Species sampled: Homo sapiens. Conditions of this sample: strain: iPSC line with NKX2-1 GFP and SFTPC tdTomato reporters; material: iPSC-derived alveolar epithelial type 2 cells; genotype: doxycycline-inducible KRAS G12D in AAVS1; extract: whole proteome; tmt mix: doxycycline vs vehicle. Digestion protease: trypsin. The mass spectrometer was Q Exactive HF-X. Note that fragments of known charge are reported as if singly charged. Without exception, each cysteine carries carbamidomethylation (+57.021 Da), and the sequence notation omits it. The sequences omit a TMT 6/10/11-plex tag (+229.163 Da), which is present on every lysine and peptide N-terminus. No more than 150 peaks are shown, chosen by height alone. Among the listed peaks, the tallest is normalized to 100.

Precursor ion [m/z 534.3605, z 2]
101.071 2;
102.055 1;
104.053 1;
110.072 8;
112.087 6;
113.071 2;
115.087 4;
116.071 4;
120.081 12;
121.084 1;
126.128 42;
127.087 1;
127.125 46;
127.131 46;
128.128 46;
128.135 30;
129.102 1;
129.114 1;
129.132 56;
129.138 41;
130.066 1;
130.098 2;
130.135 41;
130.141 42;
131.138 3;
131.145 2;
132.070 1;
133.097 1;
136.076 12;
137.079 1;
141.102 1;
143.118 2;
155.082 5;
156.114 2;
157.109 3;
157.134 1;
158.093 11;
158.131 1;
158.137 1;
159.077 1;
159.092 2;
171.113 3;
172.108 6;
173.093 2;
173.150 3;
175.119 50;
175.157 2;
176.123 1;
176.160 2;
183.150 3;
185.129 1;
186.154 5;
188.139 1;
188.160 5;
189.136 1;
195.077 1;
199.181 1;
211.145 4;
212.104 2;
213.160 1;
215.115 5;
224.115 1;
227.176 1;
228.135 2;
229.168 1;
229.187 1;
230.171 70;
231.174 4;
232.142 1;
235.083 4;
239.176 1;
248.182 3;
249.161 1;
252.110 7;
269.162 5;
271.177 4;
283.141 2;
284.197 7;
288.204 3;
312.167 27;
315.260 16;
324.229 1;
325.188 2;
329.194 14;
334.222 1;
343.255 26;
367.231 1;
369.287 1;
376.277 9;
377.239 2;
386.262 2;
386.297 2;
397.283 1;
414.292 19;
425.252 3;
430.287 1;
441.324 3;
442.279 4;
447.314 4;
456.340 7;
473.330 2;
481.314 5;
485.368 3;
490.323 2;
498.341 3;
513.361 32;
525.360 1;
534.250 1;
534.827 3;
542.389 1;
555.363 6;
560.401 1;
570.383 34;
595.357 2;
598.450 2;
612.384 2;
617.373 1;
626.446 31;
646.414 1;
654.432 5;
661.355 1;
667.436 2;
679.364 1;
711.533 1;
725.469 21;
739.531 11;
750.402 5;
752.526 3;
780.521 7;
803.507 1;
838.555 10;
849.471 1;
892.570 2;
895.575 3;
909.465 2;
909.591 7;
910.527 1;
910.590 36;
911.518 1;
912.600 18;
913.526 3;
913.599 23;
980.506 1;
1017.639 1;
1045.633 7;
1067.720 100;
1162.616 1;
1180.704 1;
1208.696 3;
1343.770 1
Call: LAVLLPGR
Estimated confidence: moderate, 75%
Could also be: LLGLLPGR (very low, 25%)
Another sequence also explains some of the peaks.
Observed mass: 1066.706 Da
Interpreted peaks (first sequence): 112.087 is imm. R-NH3; 126.128 is reporter; 127.125 is reporter; 127.131 is reporter; 128.128 is reporter; 128.135 is reporter; 129.114 is imm. R; 129.132 is reporter; 129.138 is reporter; 130.135 is reporter; 130.141 is reporter; 131.138 is reporter; 131.145 is reporter; 157.109 is y1-H2O; 158.093 is y1-NH3; 175.119 is y1; 176.123 is y1 iso1; 215.115 is y2-NH3; 230.171 is intact tag; 231.174 is intact tag iso1; 232.142 is y2; 284.197 is int AVL; 312.167 is y3-NH3; 315.260 is a1; 324.229 is int LLP; 329.194 is y3; 343.255 is b1; 386.297 is a2; 397.283 is int AVLL; 414.292 is b2; 425.252 is y4-NH3; 442.279 is y4; 485.368 is a3; 513.361 is b3; 525.360 is precursor-H2O²⁺; 555.363 is y5; 598.450 is a4; 626.446 is b4; 654.432 is y6; 711.533 is a5; 725.469 is y7; 739.531 is b5; 1067.720 is precursor